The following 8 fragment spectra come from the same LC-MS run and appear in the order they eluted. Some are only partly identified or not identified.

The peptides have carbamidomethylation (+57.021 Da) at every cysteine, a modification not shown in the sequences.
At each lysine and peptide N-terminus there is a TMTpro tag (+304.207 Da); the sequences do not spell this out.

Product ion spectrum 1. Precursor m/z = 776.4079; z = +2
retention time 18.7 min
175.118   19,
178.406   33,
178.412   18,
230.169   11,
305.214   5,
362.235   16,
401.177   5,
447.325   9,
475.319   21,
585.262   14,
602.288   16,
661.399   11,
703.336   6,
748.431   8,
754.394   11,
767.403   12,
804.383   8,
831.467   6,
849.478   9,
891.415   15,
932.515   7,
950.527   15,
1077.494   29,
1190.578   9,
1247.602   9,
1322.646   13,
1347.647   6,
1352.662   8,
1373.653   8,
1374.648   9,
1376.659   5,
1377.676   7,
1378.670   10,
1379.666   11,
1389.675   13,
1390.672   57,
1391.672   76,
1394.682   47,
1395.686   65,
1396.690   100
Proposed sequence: GIWSTTPSNER, 99%
Formula: C61[13C]7H107N17[15N]2O22
Ion assignments: y1 +R at 175.118 | y5 at 602.288 | y6 +T at 703.336 | y7 +T at 804.383 | y8 +S at 891.415 | y9 +W at 1077.494 | y10 +I at 1190.578 | b1 +G at 362.235 | b2 +I at 475.319 | b3 +W at 661.399 | b4 +S at 748.431 | b5 +T at 849.478 | b6 +T at 950.527 | y3-NH3 at 401.177 | y5-NH3 at 585.262 | b5-H2O at 831.467 | b6-H2O at 932.515 | a2 at 447.325 | parent-H2O++ at 767.403 | intact tag at 305.214

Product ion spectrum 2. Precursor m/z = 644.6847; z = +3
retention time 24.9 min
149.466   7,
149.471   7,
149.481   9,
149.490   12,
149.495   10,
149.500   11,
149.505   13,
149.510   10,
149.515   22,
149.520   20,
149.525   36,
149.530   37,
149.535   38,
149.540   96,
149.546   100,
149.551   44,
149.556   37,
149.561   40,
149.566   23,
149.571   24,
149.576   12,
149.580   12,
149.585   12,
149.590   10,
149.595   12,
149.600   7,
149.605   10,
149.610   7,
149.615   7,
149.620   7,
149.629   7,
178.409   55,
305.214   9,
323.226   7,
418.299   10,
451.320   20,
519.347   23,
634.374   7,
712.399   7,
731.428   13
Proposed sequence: ITPDM(+15.99)TLQNM(+15.99)K, 90%
Formula: C70[13C]14H144N16[15N]4O26S2
Ion assignments: y1 +K at 451.320 | y3 +NM(+15.99) at 712.399 | b1 +I at 418.299 | b2 +T at 519.347 | b4 +PD at 731.428 | intact tag at 305.214

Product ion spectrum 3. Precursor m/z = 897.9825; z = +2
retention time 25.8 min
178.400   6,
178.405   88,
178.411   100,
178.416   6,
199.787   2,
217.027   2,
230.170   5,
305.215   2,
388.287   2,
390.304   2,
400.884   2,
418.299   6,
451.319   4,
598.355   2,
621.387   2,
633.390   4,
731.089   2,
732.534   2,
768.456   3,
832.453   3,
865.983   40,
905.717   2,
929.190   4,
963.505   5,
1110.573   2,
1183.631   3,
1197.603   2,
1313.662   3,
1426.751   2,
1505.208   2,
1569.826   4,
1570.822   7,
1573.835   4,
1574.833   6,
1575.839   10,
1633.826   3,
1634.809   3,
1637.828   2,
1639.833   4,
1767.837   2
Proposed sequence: LGSAGGTDFSM(+15.99)K, 90%
Formula: C65[13C]14H129N15[15N]4O25S
Ion assignments: y1 +K at 451.319 | y2 +M(+15.99) at 598.355 | y4 +FS at 832.453 | b1 +L at 418.299 | b4 +GSA at 633.390 | b8 at 963.505 | b9 +F at 1110.573 | b10 +S at 1197.603 | y3-CH4SO at 621.387 | y4-CH4SO at 768.456 | y11-CH4SO at 1313.662 | a1 at 390.304 | parent-CH4SO++ at 865.983 | intact tag at 305.215

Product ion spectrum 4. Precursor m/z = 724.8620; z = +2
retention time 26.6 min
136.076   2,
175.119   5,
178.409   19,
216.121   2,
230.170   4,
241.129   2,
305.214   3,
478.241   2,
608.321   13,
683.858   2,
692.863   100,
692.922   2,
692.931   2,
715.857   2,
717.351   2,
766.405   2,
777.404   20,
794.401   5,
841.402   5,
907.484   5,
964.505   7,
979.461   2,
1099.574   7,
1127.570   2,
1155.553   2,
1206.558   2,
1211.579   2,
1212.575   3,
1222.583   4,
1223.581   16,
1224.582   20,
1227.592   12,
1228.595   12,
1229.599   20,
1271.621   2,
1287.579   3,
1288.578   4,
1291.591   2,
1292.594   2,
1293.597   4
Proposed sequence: TSDWLGYM(+15.99)R, 90%
Formula: C58[13C]7H98N14[15N]2O19S
Ion assignments: y1 +R at 175.119 | y6 at 841.402 | b3 +TSD at 608.321 | b4 +W at 794.401 | b5 +L at 907.484 | b6 +G at 964.505 | b7 +Y at 1127.570 | y4-CH4SO at 478.241 | y6-CH4SO at 777.404 | y8-CH4SO at 979.461 | a4 at 766.405 | a7 at 1099.574 | parent-CH4SO++ at 692.863 | parent-H2O++ at 715.857 | Y immonium at 136.076 | intact tag at 305.214

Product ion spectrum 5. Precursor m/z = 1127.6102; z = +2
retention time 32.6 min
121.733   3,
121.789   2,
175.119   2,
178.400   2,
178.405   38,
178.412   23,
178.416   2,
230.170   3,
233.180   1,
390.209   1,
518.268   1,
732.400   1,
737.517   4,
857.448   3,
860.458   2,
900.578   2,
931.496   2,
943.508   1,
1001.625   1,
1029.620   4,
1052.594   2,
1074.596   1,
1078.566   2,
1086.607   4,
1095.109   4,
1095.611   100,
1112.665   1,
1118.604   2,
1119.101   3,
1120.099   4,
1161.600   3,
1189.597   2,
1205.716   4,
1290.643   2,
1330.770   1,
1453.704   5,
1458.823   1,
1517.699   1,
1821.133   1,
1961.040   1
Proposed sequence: KYEM(+15.99)FAQTLQQSR, 90%
Formula: C87[13C]14H162N22[15N]4O29S
Ion assignments: y1 +R at 175.119 | y3 +QS at 390.209 | y4 +Q at 518.268 | y6 +TL at 732.400 | y7 +Q at 860.458 | y8 +A at 931.496 | y9 +F at 1078.566 | y12 +YEM(+15.99) at 1517.699 | b1 +K at 737.517 | b2 +Y at 900.578 | b3 +E at 1029.620 | y10-CH4SO at 1161.600 | y11-CH4SO at 1290.643 | y12-CH4SO at 1453.704 | b4-CH4SO at 1112.665 | b6-CH4SO at 1330.770 | b7-CH4SO at 1458.823 | a3 at 1001.625 | parent-CH4SO++ at 1095.611 | parent-H2O++ at 1118.604 | parent-NH3++ at 1119.101

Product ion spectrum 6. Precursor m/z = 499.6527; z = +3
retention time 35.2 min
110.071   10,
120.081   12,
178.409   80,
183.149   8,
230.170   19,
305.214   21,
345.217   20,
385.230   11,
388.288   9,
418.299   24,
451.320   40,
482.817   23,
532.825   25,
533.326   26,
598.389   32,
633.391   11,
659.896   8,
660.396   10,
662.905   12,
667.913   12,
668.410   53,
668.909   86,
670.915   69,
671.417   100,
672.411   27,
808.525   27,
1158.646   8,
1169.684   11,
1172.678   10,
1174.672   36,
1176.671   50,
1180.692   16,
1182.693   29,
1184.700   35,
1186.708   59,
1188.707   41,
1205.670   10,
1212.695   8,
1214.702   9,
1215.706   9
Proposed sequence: IDRPLFK, 99%
Formula: C58[13C]14H119N13[15N]4O16
Ion assignments: y1 +K at 451.320 | y2 +F at 598.389 | y4 +PL at 808.525 | y5++ +R at 482.817 | b1 +I at 418.299 | b2 +D at 533.326 | b3++ +R at 345.217 | b3-H2O at 671.417 | b4-NH3++ at 385.230 | F immonium at 120.081 | intact tag at 305.214

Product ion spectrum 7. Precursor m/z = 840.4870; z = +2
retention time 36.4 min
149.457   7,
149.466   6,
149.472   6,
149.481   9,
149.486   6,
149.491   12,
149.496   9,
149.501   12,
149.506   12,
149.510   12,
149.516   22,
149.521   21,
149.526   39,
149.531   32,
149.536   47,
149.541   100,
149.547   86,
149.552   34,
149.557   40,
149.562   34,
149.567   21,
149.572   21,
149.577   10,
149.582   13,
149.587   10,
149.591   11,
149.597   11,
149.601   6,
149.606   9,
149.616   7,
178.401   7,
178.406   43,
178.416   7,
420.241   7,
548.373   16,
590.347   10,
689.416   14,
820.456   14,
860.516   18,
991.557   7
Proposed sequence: DGIVMPTNPK, 90%
Formula: C62[13C]14H128N14[15N]4O21S
Ion assignments: y2 +PK at 548.373 | y5 +PTN at 860.516 | y6 +M at 991.557 | b1 +D at 420.241 | b3 +GI at 590.347 | b4 +V at 689.416 | b5 +M at 820.456

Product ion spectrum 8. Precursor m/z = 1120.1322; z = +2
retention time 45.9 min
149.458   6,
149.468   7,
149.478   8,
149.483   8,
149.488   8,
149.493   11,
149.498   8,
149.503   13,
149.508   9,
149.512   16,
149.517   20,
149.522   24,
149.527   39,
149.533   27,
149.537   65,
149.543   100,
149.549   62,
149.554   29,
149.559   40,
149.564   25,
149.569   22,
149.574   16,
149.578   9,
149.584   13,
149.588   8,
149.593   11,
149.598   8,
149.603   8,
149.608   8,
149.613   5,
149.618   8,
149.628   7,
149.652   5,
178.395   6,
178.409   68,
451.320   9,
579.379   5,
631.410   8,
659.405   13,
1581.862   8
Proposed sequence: SGPLPGEVNTYQIQK, 60%
Ion assignments: y1 +K at 451.320 | y2 +Q at 579.379 | b4 at 659.405 | a4 at 631.410

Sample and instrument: Source organism: Homo sapiens. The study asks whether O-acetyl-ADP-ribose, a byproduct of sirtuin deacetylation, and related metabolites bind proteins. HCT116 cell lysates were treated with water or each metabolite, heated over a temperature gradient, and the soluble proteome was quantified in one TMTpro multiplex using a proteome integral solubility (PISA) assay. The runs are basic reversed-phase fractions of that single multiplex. Recorded for this sample: strain: HCT116; material: cell lysate; extract: soluble fraction after 48-58 °C heat gradient; multiplexed treatments: water control, O-acetyl-ADP-ribose, ADP-ribose, nicotinamide, NAD, AMP (1 mM each). Proteolysis: trypsin. Spectra from Orbitrap Fusion Lumos, fragmentation method HCD.